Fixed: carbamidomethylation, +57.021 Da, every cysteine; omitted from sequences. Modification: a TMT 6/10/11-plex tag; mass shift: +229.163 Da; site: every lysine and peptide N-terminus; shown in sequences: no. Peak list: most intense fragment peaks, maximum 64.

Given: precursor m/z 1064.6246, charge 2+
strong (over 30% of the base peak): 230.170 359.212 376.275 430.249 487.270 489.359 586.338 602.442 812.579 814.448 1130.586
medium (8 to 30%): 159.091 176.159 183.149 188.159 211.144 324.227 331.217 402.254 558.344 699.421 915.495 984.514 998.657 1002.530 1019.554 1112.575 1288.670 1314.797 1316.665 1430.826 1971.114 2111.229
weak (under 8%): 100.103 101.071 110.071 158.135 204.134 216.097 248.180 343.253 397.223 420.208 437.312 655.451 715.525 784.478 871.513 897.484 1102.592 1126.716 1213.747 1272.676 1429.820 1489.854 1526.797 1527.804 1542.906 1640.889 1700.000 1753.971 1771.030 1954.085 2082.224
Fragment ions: y1 +K = 376.275; y2 +L = 489.359; y3 +L = 602.442; y4 +L = 715.525; y5 +P = 812.579; y6 +W = 998.657; y7 +Q = 1126.716; y8 +S = 1213.747; y9 +T = 1314.797; y10 +D = 1429.820; y11 +L = 1542.906; b1 +E = 359.212; b2 +A = 430.249; b3 +G = 487.270; b4 +V = 586.338; b5 +L = 699.421; b6 +D = 814.448; b7 +T = 915.495; b8 +S = 1002.530; b9 +Q = 1130.586; b10 +W = 1316.665; b12 +PL = 1526.797; b7-H2O = 897.484; b8-H2O = 984.514; b9-H2O = 1112.575; a1 = 331.217; a2 = 402.254; a4 = 558.344; a9 = 1102.592; a10 = 1288.670; internal-PL-CO = 183.149; internal-PL = 211.144; internal-SQ = 216.097; internal-PLL = 324.227; internal-WPL = 397.223; internal-PLLL = 437.312; imm Q = 101.071; imm W = 159.091; intact tag = 230.170
Leading candidate: EAGVLDTSQWPLLLK
ID confidence: confident
Modified residues: only the fixed ones
Monoisotopic mass: 2127.2345 Da
Error: +0.1 ppm
Explained intensity: 86%
Bond coverage: 14 of 14
From protein: DKC1 protein (NEMVEDRAFT_v1g92827, A7RTE5)
Location: 15-29
Protein's organism: Nematostella vectensis
Neutral mass: 2127.235 Da
Order not fixed by the main ion series: none

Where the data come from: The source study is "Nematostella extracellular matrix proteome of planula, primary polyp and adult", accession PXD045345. Material from Nematostella vectensis was analysed. Conditions of this sample: material: decellularized mesoglea (extracellular matrix). The proteins underwent trypsin digestion. Acquired on Q Exactive.